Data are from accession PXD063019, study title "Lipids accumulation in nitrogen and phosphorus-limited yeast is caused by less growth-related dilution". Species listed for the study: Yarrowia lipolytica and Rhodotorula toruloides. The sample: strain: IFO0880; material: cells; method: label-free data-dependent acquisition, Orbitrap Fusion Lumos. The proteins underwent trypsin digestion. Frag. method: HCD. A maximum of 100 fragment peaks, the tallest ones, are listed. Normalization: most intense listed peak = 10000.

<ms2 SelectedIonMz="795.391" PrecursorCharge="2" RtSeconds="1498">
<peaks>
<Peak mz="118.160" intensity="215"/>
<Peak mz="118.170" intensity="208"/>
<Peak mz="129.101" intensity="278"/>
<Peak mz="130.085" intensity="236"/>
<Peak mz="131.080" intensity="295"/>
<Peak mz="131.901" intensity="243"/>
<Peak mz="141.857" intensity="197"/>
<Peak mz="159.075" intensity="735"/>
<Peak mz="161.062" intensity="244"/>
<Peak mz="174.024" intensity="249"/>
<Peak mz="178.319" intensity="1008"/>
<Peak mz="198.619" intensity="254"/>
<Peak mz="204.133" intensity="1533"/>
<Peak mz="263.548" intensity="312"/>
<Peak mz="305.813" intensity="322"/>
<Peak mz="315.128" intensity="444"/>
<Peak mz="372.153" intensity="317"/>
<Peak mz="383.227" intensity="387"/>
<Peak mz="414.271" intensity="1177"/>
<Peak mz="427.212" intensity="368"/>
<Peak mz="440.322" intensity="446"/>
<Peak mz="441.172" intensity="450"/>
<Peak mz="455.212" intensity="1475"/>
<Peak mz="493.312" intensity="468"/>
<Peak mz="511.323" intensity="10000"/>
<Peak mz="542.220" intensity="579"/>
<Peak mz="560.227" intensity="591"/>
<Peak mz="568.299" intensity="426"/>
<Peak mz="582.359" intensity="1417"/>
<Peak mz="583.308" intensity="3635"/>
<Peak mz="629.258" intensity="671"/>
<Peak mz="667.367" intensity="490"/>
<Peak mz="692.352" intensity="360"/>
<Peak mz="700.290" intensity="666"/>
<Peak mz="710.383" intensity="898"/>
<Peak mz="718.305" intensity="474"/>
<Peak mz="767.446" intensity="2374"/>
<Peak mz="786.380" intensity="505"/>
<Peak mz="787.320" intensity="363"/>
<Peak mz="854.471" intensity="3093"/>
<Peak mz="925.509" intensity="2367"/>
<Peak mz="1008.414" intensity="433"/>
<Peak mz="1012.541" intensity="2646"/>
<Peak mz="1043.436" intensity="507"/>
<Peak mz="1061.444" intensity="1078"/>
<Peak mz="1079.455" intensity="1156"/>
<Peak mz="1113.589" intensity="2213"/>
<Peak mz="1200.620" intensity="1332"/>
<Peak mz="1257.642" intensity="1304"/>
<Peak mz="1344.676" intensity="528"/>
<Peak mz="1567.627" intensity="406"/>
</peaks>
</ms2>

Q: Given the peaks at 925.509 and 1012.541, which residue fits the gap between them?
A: The gap equals 87.032 and corresponds to serine (S), which has a residue mass of 87.032.

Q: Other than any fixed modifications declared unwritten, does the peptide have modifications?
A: No, none.

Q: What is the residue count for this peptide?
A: Residue count: 18.

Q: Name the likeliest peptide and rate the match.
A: SASSGSTSASGQAPPLGK
Reliability: 99%

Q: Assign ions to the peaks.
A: {"y1-H2O+": 129.101, "y1-NH3+": 130.085, "a2+": 131.080, "b2+": 159.075, "y2+": 204.133, "b4-H2O+": 315.128, "b5-H2O+": 372.153, "y4+": 414.271, "y5+": 511.323, "b7-H2O+": 560.227, "y6+": 582.359, "b9-H2O+": 718.305, "y8+": 767.446, "parent-H2O++": 786.380, "y9+": 854.471, "y10+": 925.509, "b12+": 1008.414, "y11+": 1012.541, "b13-H2O+": 1061.444, "b13+": 1079.455, "y12+": 1113.589, "y13+": 1200.620, "y14+": 1257.642, "y15+": 1344.676}

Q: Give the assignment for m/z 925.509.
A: It is y10+ at m/z 925.509: the last 10 residues (ASGQAPPLGK), charge 1+.

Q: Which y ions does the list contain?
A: y2, y4, y5, y6, y8, y9, y10, y11, y12, y13, y14 and y15.

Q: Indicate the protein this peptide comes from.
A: BY PROTMAP: gi|472588103|gb|EMS25575.1| nucleolar protein Nop52 variant [Rhodosporidium toruloides NP11] gi|647403620|emb|CDR49718.1| RHTO0S30e00936g1_1 [Rhodosporidium toruloides] (FGENESH: predicted gene_8.3, A0A0K3CI43, Rhodotorula toruloides), residues 21 to 38.